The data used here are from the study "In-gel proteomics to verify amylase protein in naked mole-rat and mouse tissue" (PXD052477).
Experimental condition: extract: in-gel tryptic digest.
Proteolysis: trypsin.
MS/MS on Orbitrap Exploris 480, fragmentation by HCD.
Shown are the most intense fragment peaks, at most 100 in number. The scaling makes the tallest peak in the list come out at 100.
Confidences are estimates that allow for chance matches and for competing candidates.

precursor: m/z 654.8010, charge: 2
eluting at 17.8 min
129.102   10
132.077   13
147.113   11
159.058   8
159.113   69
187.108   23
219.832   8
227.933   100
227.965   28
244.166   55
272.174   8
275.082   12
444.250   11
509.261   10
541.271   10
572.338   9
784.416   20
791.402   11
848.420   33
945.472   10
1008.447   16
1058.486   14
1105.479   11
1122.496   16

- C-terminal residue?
  K = lysine.

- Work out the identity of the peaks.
  y1 +K 147.113
y2 +P 244.166
y4 +AQ[Deamidated] 444.250
y7 +TM[Oxidation]V 791.402
y8 +G 848.420
y9 +C[Carbamidomethyl] 1008.447
y10 +N 1122.496
b2 +SV 187.108
y1-H2O 129.102
y10-NH3 1105.479
a2 159.113
internal NC[Carbamidomethyl] 275.082

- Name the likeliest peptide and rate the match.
  SVNC[Carbamidomethyl]GTM[Oxidation]VAQ[Deamidated]PK (confident, 98%)

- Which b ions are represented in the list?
  b2.

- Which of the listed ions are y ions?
  y1, y2, y4, y7, y8, y9 and y10.

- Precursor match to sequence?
  By calculation the m/z is 654.7998, which means an error of +1.9 ppm.

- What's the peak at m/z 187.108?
  Ion: b2. m/z: 187.108. Corresponds to the first 2 residues (SV), charge 1+.